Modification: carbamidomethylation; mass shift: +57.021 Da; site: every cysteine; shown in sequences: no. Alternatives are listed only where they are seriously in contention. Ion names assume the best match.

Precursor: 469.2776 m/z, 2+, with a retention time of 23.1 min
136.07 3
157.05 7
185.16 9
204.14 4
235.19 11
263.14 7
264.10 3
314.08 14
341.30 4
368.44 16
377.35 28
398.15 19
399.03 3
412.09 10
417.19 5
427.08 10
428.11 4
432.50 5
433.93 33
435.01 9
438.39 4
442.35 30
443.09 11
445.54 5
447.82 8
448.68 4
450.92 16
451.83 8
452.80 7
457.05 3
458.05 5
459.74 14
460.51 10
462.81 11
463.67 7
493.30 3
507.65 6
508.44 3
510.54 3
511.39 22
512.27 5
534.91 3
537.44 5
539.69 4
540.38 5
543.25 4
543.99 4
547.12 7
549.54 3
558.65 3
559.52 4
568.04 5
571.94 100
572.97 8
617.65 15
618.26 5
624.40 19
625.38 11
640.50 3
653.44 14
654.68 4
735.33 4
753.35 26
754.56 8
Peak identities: 204.14 y2 +GK, 341.30 y3 +H, 398.15 y4 +G, 511.39 y5 +I, 624.40 y6 +I, 753.35 y7 +E, 377.35 y7(2+), 433.93 y8(2+) +L, 185.16 b2 +AL, 314.08 b3 +E, 427.08 b4 +I, 540.38 b5 +I, 735.33 y7-18, 157.05 a2, 399.03 y4 13C, 428.11 b4 13C
Top candidate: ALEIIGHGK
Match confidence: about even, 50%
Alternative assignments: AIEIIGHGK - about even, 50%
Leucine and isoleucine cannot be told apart here.
Neutral mass: 936.541 Da

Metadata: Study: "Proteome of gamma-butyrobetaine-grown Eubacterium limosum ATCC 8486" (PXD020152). Taxon: Eubacterium limosum. Conditions of this sample: strain: ATCC 8486; genome: CP019962.1; material: cells; treatment: gamma-butyrobetaine as growth substrate; dose: 50 mM; medium: defined anaerobic low salt medium. The peptides come from proteins digested with trypsin. Instrument | Orbitrap Fusion. Fragment tolerance: 0.5 m/z.